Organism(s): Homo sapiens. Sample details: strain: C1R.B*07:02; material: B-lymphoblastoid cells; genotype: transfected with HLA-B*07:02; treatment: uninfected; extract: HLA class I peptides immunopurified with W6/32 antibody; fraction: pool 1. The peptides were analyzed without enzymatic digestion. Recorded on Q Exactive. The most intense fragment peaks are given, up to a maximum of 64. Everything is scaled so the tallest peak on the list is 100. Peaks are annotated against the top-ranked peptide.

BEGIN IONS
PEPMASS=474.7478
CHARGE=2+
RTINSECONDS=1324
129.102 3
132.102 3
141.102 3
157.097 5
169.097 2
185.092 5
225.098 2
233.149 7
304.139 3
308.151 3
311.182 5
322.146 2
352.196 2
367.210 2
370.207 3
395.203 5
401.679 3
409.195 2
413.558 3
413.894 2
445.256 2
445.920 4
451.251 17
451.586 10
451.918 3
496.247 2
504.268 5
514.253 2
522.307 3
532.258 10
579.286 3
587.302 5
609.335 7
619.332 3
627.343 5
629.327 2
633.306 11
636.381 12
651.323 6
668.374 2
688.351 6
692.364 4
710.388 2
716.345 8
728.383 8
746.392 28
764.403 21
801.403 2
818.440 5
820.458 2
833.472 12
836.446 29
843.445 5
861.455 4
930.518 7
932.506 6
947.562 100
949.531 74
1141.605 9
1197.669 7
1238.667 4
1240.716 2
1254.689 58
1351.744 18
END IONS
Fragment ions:
- 746.392: y7-H2O+
- 764.403: y7+
- 716.345: b7+
- 609.335: y6-H2O+
- 233.149: y2+
- 688.351: a7+
- 157.097: a2+
- 627.343: y6+
- 185.092: b2+
- 843.445: y8-H2O+
- 861.455: y8+
- 132.102: y1+
- 304.139: b3-H2O+
- 579.286: b6+
- 522.307: y5-H2O+
- 370.207: y3+
- 352.196: y3-H2O+
- 322.146: b3+
- 409.195: b8++
Peptide call: SPHSGLHTI 0.99
PTMs: none
Monoisotopic mass: 947.4825 Da
Precursor mass error: -1.5 ppm
Share of listed intensity explained: 20%
Bond coverage: 6 of 8
Source protein: Lysine-specific demethylase 6A (KDM6A, O15550)
Location: 846-854
Neutral mass: 947.481 Da